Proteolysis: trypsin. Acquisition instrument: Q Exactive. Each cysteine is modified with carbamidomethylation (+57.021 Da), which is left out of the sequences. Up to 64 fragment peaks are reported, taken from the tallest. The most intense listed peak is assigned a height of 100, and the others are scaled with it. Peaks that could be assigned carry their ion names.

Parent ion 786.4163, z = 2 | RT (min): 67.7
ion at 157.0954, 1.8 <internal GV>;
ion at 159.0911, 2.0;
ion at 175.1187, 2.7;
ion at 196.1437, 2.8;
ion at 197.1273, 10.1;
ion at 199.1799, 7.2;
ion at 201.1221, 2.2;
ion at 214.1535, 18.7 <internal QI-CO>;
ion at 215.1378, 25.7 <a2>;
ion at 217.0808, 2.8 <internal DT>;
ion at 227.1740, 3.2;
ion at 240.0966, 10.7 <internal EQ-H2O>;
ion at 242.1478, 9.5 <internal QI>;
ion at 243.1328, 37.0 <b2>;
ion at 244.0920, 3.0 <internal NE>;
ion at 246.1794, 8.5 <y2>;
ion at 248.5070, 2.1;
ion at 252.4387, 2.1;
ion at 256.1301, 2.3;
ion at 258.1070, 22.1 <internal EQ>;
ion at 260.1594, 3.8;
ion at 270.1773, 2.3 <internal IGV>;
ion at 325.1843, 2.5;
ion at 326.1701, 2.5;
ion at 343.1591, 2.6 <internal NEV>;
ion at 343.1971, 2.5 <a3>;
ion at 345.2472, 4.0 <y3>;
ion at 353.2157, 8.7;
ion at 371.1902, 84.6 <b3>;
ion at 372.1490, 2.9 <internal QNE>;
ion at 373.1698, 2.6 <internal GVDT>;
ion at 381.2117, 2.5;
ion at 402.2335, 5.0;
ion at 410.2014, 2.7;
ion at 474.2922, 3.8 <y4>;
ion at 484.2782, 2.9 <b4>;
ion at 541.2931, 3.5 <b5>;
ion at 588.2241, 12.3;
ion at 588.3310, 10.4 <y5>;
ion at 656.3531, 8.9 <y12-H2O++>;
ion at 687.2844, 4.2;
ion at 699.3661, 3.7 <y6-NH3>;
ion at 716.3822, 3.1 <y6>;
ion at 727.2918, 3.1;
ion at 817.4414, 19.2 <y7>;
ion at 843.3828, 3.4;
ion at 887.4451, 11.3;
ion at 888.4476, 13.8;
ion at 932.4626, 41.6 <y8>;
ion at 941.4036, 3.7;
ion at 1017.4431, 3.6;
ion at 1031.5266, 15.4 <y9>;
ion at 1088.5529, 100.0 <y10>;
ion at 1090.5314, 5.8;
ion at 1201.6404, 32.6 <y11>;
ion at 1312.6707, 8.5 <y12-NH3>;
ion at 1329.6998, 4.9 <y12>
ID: IEQIGVDTQNEVVK (prob. 0.99)
Mods: none; Calculated mass: 1570.8203 Da; Mass error: -1.4 ppm; Intensity explained: 80%; Precursor neutral mass: 1570.818 Da